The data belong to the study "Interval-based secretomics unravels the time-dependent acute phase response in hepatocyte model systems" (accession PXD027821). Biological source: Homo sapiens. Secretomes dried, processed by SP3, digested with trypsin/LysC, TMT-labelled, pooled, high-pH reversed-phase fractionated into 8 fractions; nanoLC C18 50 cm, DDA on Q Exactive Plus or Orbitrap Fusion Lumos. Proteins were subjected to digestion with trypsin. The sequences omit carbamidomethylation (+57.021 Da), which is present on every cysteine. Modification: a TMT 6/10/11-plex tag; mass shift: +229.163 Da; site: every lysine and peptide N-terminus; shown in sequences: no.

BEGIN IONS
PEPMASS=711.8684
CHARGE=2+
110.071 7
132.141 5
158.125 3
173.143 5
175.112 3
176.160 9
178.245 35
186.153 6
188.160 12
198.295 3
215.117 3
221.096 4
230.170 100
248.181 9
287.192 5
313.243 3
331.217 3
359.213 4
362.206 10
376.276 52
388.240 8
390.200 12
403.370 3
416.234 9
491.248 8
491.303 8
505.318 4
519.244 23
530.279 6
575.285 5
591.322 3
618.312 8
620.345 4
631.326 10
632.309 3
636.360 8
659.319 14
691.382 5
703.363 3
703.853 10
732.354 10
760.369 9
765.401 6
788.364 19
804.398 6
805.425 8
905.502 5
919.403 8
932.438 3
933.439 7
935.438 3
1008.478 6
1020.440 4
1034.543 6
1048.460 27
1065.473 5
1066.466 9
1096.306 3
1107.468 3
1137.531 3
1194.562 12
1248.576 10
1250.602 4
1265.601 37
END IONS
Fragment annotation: 230.170 = whole tag, 362.206 = a1, 376.276 = y1, 390.200 = b1, 491.248 = a2, 491.303 = y2, 519.244 = b2, 618.312 = b3, 620.345 = y3, 691.382 = y4, 732.354 = b4, 805.425 = y5, 932.438 = b6
First choice: CEVNAEDK (confidence 0.99)
Modifications: only the fixed ones
Chemical formula: C53[13C]8H101N13[15N]2O21S
Theoretical neutral mass: 1421.7226 Da
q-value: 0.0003
Species: Homo sapiens
Neutral mass: 1421.722 Da
Order taken from the database: none